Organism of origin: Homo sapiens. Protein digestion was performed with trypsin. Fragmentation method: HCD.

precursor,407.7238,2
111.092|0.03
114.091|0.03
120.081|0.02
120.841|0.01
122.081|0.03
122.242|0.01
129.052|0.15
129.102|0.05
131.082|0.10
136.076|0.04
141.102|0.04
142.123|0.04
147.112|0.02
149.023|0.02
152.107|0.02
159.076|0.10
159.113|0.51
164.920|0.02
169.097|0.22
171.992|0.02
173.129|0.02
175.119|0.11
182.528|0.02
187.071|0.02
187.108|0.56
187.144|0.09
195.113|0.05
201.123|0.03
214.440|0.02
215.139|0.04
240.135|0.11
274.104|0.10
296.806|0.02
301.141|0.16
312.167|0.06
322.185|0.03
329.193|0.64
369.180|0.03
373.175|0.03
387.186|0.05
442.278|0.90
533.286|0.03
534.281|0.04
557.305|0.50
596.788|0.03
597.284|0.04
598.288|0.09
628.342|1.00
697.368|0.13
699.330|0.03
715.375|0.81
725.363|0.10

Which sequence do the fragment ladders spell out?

The precursor has m/z 407.7238 and charge 2+, which gives a neutral mass of 813.433 Da.

y ions in order from the C-terminus, measured from water plus a proton (19.018):
y1 175.119: +156.101 = R
y3 329.193: +154.074 = maybe G + P; order not shown
y4 442.278: +113.085 = L/I
y5 557.305: +115.027 = D
y6 628.342: +71.037 = A
y7 715.375: +87.033 = S
Last y ion to MH+: 99.07 = V

Series: b; read from: N-terminus; start: a proton (1.007):
b2 187.108: +186.101 = maybe S + V; order not shown
b? 373.175: +186.067 = maybe W, or A + D, or E + G; order not shown

So far the sequence reads VSADL<154.074>R, with masses in place of the unread parts. Read L as L or I.

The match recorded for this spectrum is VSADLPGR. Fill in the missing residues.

The gap of 154.074 is PG, calculated 154.074.
Total: 813.434 Da calculated, 813.433 Da from the precursor.

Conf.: 0.95
Next best: VSADLGPR | 0.05
Identified fragments (top candidate): 175.12 = y1, 329.19 = y3, 442.28 = y4, 557.31 = y5, 628.34 = y6, 715.38 = y7, 187.11 = b2, 373.18 = b4, 312.17 = y3-NH3, 697.37 = y7-H2O, 169.10 = b2-H2O, 240.14 = b3-H2O, 159.11 = a2, 131.08 = internal SA-CO, 159.08 = internal SA, 187.07 = internal AD, 274.10 = internal SAD, 387.19 = internal SADL